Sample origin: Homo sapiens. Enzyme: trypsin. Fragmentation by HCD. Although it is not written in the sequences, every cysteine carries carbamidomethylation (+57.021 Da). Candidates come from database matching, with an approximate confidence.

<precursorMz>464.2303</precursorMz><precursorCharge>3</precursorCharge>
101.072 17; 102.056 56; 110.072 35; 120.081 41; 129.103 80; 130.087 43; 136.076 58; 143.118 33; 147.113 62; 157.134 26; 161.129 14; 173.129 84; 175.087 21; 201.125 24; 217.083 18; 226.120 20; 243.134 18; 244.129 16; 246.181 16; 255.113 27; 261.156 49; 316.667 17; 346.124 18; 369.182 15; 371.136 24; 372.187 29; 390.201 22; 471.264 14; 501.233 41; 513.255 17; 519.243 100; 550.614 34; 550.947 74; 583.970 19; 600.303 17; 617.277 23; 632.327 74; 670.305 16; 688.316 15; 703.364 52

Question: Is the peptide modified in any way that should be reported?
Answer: Nope.

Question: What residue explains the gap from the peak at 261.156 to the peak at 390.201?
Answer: For a gap of 129.045, the match is glutamate (E), with residue mass 129.043.

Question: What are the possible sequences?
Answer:
  TGISEEAAIEENK, near certain

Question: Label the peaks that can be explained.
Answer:
- 102.056: E immonium
- 129.103: y_1-H2O
- 130.087: y_1-NH3
- 147.113: y_1
- 173.129: internal IS-CO
- 201.125: internal IS
- 217.083: internal SE
- 243.134: internal IE
- 244.129: y_2-NH3
- 261.156: y_2
- 316.667: y_5²⁺
- 346.124: internal SEE
- 372.187: y_3-H2O
- 390.201: y_3
- 501.233: y_4-H2O
- 519.243: y_4
- 617.277: b_6
- 632.327: y_5
- 670.305: b_7-H2O
- 688.316: b_7
- 703.364: y_6

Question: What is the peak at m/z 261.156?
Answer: Peak m/z 261.156 -> y_2: the last 2 residues (NK), charge 1+.